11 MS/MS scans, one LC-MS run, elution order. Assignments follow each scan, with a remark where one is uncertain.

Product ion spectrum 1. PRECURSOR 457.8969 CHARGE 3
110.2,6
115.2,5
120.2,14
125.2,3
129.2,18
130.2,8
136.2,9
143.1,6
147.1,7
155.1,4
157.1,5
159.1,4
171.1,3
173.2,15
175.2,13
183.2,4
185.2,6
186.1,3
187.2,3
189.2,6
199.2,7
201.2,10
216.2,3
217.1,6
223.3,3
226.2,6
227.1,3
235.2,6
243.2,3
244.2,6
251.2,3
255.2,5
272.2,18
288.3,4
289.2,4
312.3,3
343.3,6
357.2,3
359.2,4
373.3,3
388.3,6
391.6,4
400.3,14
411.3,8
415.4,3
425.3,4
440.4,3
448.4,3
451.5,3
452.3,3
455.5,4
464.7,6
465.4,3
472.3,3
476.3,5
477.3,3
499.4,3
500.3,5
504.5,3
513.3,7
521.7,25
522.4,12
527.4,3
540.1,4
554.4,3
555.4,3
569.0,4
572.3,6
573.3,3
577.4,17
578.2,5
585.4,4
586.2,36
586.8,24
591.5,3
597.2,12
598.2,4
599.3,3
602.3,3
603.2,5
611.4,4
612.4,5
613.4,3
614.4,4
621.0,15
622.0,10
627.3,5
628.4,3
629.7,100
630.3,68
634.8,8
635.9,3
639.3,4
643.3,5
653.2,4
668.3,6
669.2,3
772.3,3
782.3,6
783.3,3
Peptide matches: no confident match

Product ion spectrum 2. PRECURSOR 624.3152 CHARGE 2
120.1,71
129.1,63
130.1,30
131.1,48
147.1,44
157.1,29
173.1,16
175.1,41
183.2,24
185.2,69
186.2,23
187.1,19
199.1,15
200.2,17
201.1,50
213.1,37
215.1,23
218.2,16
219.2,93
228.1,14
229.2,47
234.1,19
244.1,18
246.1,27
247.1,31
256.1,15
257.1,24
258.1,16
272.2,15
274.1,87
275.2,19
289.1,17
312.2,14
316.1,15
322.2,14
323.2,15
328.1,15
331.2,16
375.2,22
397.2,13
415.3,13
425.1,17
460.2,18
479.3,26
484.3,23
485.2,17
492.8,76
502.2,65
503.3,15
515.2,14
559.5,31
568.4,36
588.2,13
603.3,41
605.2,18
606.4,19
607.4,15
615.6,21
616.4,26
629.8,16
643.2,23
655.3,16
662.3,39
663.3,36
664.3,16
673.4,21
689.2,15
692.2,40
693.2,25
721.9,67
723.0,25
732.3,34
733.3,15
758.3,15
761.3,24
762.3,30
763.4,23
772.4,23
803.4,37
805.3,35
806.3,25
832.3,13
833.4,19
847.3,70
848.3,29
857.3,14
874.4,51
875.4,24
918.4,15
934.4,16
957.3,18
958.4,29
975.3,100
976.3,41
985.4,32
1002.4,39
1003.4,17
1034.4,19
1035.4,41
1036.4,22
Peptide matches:
1. AGGGSLLSNAADSK, probability 0.90
Ion assignments:
129.1: b2
147.1: y1
692.2: y7
805.3: y8
215.1: a4
615.6: parent-H2O++
234.1: y2
605.2: y6
425.1: b6-H2O
331.2: y3-H2O
918.4: y9
312.2: b5-H2O
415.3: a6

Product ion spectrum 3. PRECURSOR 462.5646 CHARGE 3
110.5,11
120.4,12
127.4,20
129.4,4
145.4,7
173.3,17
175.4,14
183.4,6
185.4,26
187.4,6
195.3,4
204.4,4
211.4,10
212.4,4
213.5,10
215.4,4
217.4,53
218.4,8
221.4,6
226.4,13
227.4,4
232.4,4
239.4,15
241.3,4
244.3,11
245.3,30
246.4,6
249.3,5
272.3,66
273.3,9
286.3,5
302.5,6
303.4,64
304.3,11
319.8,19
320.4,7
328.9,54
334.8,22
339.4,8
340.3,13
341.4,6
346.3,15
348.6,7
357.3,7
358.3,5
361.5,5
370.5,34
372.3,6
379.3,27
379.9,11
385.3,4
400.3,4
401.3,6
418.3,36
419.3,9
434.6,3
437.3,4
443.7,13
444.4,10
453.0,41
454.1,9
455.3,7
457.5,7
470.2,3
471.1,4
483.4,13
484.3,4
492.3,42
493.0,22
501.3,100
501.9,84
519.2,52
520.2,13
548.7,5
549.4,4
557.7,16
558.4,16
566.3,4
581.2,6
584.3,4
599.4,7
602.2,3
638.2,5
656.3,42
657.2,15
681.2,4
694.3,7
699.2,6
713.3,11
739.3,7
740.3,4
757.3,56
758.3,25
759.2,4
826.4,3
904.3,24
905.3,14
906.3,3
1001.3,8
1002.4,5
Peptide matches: unknown

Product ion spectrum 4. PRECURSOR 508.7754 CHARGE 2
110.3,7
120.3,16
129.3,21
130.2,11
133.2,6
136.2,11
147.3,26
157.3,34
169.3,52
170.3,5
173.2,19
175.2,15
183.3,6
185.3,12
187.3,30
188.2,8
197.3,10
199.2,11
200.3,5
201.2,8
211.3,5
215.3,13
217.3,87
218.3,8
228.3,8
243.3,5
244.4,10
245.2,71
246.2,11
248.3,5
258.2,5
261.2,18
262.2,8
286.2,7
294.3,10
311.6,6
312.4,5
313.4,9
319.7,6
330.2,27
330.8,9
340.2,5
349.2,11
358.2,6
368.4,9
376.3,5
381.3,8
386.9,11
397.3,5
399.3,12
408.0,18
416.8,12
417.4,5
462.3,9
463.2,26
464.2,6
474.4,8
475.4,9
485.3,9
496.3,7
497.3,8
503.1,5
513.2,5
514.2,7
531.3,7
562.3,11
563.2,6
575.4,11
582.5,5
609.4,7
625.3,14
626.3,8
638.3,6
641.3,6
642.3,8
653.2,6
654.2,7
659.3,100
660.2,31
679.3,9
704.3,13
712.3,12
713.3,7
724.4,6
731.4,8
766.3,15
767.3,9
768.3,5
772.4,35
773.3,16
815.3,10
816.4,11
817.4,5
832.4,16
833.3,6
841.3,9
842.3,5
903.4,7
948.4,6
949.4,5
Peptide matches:
1. LMLPVSDNK, probability 0.99
Ion assignments:
659.3: y6
217.3: a2
245.2: b2
772.4: y7
660.2: y6 13C
330.2: a3 or y6++
147.3: y1
463.2: y4
261.2: y2
773.3: y7 13C
386.9: y7++
562.3: y5
642.3: y6-NH3
903.4: y8
464.2: y4 13C
340.2: b3-H2O
376.3: y3

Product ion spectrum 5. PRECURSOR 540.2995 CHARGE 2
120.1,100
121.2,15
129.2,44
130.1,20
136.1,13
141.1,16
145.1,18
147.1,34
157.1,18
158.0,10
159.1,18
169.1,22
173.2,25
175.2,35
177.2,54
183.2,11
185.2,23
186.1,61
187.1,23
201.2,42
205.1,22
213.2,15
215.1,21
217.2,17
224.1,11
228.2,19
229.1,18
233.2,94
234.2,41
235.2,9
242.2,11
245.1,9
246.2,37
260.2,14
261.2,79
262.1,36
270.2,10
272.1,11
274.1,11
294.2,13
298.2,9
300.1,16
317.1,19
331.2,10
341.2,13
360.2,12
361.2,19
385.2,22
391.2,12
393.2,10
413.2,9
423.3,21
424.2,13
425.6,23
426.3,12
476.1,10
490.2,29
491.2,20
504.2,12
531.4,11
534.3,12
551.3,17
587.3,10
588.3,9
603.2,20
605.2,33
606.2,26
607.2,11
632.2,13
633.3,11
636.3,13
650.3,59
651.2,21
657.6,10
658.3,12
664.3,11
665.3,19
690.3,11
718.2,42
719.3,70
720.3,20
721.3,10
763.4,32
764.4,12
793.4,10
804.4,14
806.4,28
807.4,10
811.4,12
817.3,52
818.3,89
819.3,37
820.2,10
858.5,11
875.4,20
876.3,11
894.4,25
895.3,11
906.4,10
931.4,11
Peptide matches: unidentified

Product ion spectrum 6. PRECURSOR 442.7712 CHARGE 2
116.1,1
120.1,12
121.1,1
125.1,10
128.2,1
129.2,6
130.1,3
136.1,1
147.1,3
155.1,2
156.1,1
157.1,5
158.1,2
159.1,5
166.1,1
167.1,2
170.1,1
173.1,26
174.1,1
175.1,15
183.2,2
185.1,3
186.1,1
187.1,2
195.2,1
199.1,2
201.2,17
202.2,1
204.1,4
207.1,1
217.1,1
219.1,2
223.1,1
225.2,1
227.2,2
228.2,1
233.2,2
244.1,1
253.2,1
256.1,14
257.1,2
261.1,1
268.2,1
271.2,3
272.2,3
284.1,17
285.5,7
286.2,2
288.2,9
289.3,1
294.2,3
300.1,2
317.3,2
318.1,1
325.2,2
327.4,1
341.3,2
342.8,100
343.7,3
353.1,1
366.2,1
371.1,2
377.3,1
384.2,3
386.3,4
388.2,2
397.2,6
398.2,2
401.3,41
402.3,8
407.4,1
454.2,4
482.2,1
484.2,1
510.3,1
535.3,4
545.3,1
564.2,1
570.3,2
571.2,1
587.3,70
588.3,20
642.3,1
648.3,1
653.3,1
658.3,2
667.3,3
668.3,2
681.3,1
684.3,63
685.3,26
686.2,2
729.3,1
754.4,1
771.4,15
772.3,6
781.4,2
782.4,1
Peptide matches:
1. ISPWLLR, probability 0.95
Ion assignments:
342.8: y5++
587.3: y4
684.3: y5
401.3: y3
685.3: y5 13C
173.1: a2
588.3: y4 13C
201.2: b2
175.1: y1
771.4: y6
288.2: y2
402.3: y3 13C
772.3: y6 13C
157.1: y1-H2O
159.1: Imm-W
386.3: y6++
667.3: y5-NH3
271.2: y2-NH3
294.2: y4++
384.2: y3-NH3
183.2: b2-H2O
668.3: y5-NH3 13C

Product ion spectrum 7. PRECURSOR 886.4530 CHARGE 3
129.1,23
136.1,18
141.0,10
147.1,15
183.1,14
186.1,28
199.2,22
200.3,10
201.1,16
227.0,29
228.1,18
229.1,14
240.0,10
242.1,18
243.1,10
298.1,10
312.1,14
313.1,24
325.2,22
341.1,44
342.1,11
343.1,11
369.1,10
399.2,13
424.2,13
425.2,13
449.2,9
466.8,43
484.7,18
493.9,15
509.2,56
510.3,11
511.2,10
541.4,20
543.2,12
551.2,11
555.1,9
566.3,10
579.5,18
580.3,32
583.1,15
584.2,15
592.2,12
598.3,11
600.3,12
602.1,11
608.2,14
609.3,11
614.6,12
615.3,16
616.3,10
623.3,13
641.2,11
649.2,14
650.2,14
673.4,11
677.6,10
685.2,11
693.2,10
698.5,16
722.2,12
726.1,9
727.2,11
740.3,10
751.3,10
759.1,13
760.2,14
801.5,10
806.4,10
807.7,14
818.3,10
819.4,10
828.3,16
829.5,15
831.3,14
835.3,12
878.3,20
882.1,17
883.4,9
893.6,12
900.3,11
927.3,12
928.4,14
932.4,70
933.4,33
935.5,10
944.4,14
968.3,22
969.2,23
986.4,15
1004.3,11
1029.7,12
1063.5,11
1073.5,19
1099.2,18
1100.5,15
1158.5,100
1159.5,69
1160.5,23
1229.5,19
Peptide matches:
1. ANIDDANNASIESIAPEPVQVPAPPK, probability 0.99
Ion assignments:
1158.5: y11
932.4: y9
1159.5: y11 13C
509.2: y5
341.1: y3
466.8: y9++
933.4: y9 13C
227.0: y2-NH3
186.1: b2
968.3: b10-H2O
1229.5: y12
583.1: b6-NH3
147.1: y1
608.2: y6
835.3: y8
1029.7: y20++
510.3: y5 13C
818.3: y8-NH3

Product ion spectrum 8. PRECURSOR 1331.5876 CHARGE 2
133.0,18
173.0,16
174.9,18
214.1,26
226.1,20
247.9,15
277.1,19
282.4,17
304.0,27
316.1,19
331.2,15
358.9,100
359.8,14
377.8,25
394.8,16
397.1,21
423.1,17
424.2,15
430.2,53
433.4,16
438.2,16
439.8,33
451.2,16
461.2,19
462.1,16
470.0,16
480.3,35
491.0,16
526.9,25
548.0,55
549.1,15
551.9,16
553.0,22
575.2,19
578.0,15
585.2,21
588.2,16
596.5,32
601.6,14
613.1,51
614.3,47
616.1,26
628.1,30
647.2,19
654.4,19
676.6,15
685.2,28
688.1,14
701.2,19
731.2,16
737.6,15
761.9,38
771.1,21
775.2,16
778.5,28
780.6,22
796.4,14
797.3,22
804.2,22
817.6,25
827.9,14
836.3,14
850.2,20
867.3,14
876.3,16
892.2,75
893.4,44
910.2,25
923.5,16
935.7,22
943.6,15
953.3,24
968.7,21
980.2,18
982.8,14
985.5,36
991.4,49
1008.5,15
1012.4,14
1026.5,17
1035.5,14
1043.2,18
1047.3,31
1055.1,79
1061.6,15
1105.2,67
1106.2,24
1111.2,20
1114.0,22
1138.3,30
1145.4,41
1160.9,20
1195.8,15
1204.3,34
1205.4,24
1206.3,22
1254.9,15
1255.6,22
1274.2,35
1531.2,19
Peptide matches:
1. DQDVLNEEEGDTLVNVNMVDEER, probability 0.98
Ion assignments:
358.9: b3
892.2: y7
1105.2: y9
548.0: y4
991.4: y8
893.4: y7 13C
1274.2: y22++
1204.3: y10
685.2: b6
304.0: y2
1106.2: y9 13C
1205.4: y10 13C
553.0: b5-H2O
797.3: b7-NH3
226.1: b2-H2O
1111.2: b10-H2O
647.2: y5
174.9: y1
549.1: y4 13C
359.8: b3 13C

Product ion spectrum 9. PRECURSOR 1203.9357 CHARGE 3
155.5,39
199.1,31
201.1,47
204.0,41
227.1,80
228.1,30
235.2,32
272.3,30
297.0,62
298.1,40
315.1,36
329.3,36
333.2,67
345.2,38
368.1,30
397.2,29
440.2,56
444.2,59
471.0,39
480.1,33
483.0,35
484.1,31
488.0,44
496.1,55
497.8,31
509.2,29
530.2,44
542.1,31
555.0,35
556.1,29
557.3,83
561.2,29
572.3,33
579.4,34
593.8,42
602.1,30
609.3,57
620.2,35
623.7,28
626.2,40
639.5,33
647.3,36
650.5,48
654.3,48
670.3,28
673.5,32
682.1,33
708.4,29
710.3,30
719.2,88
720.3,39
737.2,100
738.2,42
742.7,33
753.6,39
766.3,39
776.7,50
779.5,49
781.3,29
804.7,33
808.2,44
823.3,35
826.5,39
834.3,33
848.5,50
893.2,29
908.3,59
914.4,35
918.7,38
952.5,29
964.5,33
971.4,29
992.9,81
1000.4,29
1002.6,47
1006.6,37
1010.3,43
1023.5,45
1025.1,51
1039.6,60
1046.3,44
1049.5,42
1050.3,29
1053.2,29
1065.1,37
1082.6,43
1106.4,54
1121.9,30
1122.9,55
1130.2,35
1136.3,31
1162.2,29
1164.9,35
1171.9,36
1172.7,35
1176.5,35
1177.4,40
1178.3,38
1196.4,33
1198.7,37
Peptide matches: unassigned

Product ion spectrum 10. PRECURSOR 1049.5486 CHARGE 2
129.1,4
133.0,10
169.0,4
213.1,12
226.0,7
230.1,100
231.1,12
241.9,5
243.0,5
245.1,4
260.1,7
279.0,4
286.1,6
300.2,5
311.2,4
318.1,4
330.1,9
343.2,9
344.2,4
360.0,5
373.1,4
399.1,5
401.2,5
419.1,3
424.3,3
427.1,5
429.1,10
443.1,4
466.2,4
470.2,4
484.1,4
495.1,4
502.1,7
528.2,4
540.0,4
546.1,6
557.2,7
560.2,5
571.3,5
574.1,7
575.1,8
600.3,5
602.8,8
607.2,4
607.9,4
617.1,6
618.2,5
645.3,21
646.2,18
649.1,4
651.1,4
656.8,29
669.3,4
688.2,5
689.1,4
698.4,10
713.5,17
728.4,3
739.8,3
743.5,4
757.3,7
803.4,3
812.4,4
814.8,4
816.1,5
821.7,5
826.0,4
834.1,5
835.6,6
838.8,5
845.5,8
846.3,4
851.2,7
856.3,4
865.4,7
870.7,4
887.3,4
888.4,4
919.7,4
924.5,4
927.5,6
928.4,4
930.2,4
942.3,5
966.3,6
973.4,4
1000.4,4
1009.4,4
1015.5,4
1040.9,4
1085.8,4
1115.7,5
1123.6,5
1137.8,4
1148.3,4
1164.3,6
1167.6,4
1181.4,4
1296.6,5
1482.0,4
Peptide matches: unassigned

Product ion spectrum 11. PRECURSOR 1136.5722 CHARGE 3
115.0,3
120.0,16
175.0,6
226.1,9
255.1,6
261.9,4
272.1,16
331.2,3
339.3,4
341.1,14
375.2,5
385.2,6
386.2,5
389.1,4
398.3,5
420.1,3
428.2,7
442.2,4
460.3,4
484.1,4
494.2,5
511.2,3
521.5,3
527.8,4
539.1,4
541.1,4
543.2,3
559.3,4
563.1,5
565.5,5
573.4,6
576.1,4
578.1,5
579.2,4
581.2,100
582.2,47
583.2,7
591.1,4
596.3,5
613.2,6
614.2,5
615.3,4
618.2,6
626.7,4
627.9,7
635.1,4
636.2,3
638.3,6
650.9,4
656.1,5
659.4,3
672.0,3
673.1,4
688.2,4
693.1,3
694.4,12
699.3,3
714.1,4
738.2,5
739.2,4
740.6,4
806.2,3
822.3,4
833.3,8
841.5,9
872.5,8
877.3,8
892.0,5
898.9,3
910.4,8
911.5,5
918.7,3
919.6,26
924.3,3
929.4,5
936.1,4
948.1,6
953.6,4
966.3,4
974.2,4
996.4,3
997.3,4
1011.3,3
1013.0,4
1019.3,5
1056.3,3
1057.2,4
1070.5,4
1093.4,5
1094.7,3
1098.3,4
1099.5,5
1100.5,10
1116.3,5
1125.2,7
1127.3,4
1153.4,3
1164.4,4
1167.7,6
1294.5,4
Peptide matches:
1. SAFNPTSSTTLGFFIPQDSYFGNSFIPVLPR, probability 0.90
Ion assignments:
581.2: y5
582.2: y5 13C
120.0: Imm-F
272.1: y2
694.4: y6
841.5: y7
618.2: b6
385.2: y3
175.0: y1
1099.5: y10
1294.5: b13-NH3
688.2: b7-NH3
420.1: b4

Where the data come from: The study covers Drosophila melanogaster and Homo sapiens. For digestion, trypsin was used. Source instrument: Orbitrap Fusion. MS2 resolution: low (0.5 m/z tolerance).